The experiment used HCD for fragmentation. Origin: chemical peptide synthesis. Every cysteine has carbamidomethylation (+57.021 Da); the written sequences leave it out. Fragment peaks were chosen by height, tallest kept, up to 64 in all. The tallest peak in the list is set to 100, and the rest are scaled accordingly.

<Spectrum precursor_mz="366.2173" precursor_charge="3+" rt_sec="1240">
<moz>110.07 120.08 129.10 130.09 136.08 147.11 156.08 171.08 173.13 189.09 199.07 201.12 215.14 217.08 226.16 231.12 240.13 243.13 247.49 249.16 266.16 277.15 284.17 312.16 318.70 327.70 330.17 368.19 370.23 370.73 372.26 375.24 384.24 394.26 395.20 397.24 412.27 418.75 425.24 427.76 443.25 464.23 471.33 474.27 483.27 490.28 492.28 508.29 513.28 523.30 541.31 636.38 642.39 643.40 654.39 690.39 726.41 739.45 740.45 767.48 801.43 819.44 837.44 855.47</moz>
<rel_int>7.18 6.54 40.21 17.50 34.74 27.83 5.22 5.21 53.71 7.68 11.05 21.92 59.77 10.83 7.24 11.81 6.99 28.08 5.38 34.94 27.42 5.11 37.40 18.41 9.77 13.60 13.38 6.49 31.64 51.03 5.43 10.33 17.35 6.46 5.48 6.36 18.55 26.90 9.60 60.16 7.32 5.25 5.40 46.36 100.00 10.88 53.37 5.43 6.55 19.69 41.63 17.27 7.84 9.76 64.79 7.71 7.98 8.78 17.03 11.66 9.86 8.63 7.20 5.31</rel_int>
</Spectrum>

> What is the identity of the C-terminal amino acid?
Lysine, i.e. K.

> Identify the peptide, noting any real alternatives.
LESLLEKHK
ID confidence: 0.99

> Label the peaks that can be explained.
147.11,y1
284.17,y2
412.27,y3
541.31,y4
654.39,y5
327.70,y5++
767.48,y6
384.24,y6++
427.76,y7++
492.28,y8++
243.13,b2
330.17,b3
443.25,b4
129.10,y1-H2O
130.09,y1-NH3
266.16,y2-H2O
523.30,y4-H2O
636.38,y5-H2O
318.70,y5-H2O++
375.24,y6-H2O++
418.75,y7-H2O++
483.27,y8-H2O++
312.16,b3-H2O
425.24,b4-H2O
215.14,a2
173.13,internal-SL-CO
189.09,internal-ES-CO
199.07,internal-ES-H2O
201.12,internal-SL
217.08,internal-ES
395.20,internal-EKH
508.29,internal-LEKH
110.07,imm. H

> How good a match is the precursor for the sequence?
Theoretical m/z 366.2169; mass error +1.1 ppm.

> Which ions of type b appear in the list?
b2, b3 and b4.

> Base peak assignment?
m/z 483.27, ion y8-H2O++, the last 8 residues (ESLLEKHK), charge 2+ after loss of water.

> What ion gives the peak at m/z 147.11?
The peak at m/z 147.11 comes from y1, that is, the last residue (K), charge 1+.